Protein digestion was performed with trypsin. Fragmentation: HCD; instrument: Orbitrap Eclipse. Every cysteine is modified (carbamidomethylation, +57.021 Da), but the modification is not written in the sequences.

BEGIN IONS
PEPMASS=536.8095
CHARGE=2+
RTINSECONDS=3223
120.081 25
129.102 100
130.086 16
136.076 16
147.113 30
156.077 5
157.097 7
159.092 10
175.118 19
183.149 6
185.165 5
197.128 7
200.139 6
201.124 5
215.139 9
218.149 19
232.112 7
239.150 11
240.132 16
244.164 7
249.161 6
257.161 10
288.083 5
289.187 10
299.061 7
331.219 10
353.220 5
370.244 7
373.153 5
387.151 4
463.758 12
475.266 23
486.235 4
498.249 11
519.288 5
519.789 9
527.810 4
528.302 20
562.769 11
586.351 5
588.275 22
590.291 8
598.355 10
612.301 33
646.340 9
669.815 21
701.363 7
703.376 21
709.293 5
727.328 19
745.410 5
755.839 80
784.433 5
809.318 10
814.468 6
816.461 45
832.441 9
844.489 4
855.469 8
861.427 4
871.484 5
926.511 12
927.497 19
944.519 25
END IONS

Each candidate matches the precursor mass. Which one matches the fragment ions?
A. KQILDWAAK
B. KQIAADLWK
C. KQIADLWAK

Choose A, KQILDWAAK. The b and y ions that match come to 15 for A, 8 for B and 10 for C.

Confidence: 99%
Interpreted peaks: 147.113 -> y1, 218.149 -> y2, 289.187 -> y3, 475.266 -> y4, 590.291 -> y5, 703.376 -> y6, 816.461 -> y7, 944.519 -> y8, 257.161 -> b2, 370.244 -> b3, 598.355 -> b5, 784.433 -> b6, 855.469 -> b7, 926.511 -> b8, 463.758 -> b8++, 129.102 -> y1-H2O, 130.086 -> y1-NH3, 200.139 -> y2-H2O, 201.124 -> y2-NH3, 927.497 -> y8-NH3, 239.150 -> b2-H2O, 240.132 -> b2-NH3, 353.220 -> b3-NH3, 527.810 -> prec-H2O++, 528.302 -> prec-NH3++, 486.235 -> int. LDWA, 159.092 -> imm W